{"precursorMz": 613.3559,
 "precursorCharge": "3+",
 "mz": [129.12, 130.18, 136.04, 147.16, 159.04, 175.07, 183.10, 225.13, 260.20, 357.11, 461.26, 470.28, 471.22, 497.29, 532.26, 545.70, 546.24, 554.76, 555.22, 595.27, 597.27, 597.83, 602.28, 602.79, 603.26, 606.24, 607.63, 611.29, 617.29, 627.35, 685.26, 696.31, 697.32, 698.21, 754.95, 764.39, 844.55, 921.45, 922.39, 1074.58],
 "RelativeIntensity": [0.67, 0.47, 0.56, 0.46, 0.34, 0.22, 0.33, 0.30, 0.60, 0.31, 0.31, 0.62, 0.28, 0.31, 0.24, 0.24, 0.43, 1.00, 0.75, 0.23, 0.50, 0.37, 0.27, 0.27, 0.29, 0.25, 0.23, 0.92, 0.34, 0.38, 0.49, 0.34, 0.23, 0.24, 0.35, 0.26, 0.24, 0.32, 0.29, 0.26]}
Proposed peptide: KGQISIHTENIFPIIK
Confidence in the match: very strong
Mods: none; Chemical formula: C85H140N22O23; Explained intensity: 47%; Backbone bonds with an ion: 8 of 15; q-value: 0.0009; Protein's organism: Trichodesmium erythraeum; Measured neutral mass: 1837.046 Da; Termini: one end was not made by the enzyme; Order taken from the database: K1-I6, T8-E9, P13-I14
Peak identities: b10++ (554.76); b11++ (611.29); y1-H2O (129.12); y4 (470.28); y2 (260.20); b12++ (685.26); y1 (147.16); b6 (627.35); y5 (617.29); b11-H2O++ (602.28); b7 (764.39); y9 (1074.58); y10++ (606.24); b10-H2O++ or y14-H2O+++ (545.70); y7 (844.55); p-H2O+++ (607.63)

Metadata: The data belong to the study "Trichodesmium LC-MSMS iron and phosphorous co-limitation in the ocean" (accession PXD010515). The sample was prepared from Trichodesmium erythraeum IMS101. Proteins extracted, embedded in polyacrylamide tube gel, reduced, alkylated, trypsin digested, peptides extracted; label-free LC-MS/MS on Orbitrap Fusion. Recorded for this sample: strain: IMS101. The proteins had been digested by trypsin. Spectrometer: Orbitrap Fusion. The fragment scans are low resolution (about ±0.5 m/z).